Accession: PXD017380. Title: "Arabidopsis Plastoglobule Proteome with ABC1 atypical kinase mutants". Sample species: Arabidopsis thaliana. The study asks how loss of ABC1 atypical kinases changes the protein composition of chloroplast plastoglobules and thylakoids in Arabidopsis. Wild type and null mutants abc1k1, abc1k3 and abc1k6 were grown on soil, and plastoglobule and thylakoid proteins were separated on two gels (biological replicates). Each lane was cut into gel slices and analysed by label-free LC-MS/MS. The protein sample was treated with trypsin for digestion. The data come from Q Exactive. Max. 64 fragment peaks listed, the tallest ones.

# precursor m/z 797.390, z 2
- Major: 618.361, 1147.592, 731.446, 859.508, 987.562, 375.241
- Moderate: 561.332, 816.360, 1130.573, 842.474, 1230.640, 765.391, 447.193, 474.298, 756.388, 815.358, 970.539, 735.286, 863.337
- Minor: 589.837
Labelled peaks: y(3) (375.241), b(4) (447.193), y(4) (474.298), y(5) (561.332), y(6) (618.361), y(7) (731.446), b(6) (735.286), prec-CH4SO++ (765.391), y(8)-NH3 (842.474), y(8) (859.508), b(7) (863.337), y(9)-NH3 (970.539), y(9) (987.562), y(10)-NH3 (1130.573), y(10) (1147.592)
Peptide candidates:
#1 LGEM(+15.99)C(+57.02)QQLGSVLSR: 0.99
Elemental formula: C64H112N20O23S2
Calculated mass: 1592.7651 Da
Explained intensity: 89%
Cleavages seen: 8 of 13
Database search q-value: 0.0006
Observed mass: 1592.765 Da